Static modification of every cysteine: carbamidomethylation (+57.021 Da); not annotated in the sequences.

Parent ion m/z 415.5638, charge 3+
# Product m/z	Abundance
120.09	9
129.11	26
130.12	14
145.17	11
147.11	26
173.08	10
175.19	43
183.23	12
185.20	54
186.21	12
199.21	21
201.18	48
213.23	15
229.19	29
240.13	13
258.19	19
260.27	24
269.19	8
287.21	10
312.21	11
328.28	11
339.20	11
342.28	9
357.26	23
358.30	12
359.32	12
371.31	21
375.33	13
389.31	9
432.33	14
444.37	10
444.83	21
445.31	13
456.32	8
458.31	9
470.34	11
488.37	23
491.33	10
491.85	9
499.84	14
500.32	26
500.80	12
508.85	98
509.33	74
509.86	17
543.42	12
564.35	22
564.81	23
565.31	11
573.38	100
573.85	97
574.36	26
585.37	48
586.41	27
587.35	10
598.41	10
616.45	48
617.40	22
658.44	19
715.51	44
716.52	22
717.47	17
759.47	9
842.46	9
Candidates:
* VEQFRPIAER - almost certain, 99%
Modifications: none; Chemical formula: C55H89N17O16; Precursor mass error: +1.8 ppm; Intensity explained: 34%; Cleavages seen: 8 of 9; From protein: Aldo/keto reductase (Nmar_0514, A9A1Z7); Residues: 252-261; Taxon: Nitrosopumilus maritimus; Measured neutral mass: 1243.670 Da; Order taken from the database: A8-E9
Annotated peaks: [(573.38, "y9++"), (508.85, "y8++"), (585.37, "y5"), (201.18, "a2"), (175.19, "y1"), (229.19, "b2"), (357.26, "b3"), (488.37, "y4"), (444.83, "y7++"), (371.31, "y6++"), (375.33, "y3"), (470.34, "y4-H2O"), (339.20, "b3-H2O"), (287.21, "y2-NH3"), (120.09, "imm F")]

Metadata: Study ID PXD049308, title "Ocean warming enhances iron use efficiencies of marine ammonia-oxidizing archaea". Sample: Nitrosopumilus maritimus SCM1. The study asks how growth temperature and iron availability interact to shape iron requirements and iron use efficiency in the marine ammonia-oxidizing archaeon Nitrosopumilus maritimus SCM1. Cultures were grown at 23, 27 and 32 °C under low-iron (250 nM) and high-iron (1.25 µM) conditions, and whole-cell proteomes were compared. Recorded for this sample: strain: SCM1; material: whole cells; medium: trace metal clean medium with 1 mM ammonia. Cleavage enzyme: trypsin. Acquired on Orbitrap Fusion. MS2 resolution: low (0.5 m/z tolerance).